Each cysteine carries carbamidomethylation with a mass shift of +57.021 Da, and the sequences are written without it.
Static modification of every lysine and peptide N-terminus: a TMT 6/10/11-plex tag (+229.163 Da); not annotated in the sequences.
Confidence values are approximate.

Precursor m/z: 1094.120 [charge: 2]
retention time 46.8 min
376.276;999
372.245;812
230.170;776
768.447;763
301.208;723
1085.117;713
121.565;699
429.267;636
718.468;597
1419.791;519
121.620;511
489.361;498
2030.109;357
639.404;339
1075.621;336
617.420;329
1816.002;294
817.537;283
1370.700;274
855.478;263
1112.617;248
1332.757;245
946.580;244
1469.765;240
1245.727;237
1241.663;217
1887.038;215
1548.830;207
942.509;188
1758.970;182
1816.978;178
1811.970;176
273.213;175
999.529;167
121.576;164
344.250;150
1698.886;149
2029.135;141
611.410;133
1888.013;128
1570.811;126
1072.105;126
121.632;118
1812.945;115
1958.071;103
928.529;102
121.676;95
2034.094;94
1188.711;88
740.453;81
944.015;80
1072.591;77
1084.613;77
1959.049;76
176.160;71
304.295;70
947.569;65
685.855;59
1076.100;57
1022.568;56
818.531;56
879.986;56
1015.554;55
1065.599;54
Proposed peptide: AAGPLESSGIEEVTQLK (0.99)
Mods: only the fixed ones | Calculated mass: 2186.2200 Da | Matched intensity: 78% | Cleavages seen: 15 of 16 | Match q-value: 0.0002 | Protein match: Ribosome-binding protein 1 (Rrbp1, F1M853) | Organism: Rattus norvegicus | Observed mass: 2186.225 Da
Identified fragments: 230.17: cleaved tag, 273.21: a1, 301.21: b1, 344.25: a2, 372.25: b2, 376.28: y1, 429.27: b3, 489.36: y2, 611.41: a5, 617.42: y3, 639.40: b5, 718.47: y4, 740.45: a6, 768.45: b6, 817.54: y5, 855.48: b7, 879.99: y14++, 942.51: b8, 944.02: y16++, 946.58: y6, 999.53: b9, 1075.62: y7, 1085.12: precursor-H2O++, 1112.62: b10, 1188.71: y8, 1241.66: b11, 1245.73: y9, 1332.76: y10, 1370.70: b12, 1419.79: y11, 1469.77: b13, 1548.83: y12, 1570.81: b14, 1698.89: b15, 1758.97: y14, 1811.97: b16, 1816.00: y15, 1887.04: y16

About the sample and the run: The sample was prepared from Rattus norvegicus. Experimental condition: material: adenohypophysis; multiplexed conditions: negative control and GnRH (gonadorelin) treated. Proteins were cut into peptides with trypsin. Tandem mass spectra were obtained on Q Exactive HF by means of HCD fragmentation.